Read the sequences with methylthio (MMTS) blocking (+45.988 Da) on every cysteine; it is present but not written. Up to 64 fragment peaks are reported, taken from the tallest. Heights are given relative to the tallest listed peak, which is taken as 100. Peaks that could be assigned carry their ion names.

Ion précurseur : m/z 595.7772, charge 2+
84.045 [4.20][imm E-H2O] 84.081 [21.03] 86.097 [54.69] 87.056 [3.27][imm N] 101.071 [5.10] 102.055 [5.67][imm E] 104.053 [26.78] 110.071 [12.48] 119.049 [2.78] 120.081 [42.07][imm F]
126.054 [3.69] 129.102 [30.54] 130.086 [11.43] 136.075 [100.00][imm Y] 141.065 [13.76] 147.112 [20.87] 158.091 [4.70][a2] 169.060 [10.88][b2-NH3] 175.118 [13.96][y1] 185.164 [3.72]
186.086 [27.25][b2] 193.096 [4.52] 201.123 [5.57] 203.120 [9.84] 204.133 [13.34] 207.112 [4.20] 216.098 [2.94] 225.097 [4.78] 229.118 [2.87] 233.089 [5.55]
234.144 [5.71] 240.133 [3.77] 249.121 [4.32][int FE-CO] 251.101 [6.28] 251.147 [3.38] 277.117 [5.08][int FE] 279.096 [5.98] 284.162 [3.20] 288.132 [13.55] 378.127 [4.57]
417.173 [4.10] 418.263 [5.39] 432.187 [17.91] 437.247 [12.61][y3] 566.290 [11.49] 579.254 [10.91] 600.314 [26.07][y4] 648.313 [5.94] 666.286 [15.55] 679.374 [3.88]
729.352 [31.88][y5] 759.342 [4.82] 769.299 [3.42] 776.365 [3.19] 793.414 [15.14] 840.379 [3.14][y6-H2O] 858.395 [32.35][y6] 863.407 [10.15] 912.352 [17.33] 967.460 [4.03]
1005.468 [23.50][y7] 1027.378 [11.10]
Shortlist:
1) ANFEEYYVR - 99%
Modifications: none; Formula: C55H75N13O17; Explained intensity: 44%; Cleavages seen: 6 of 8; Taxon: Saccharomyces cerevisiae; Neutral mass: 1189.540 Da

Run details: In terms of species, the sample is from Saccharomyces cerevisiae. The sample: material: whole cell lysate, affinity pulldown eluate; medium: YPD; time: mid-exponential phase. Digestion of the proteins employed trypsin. Instrument used: Q Exactive.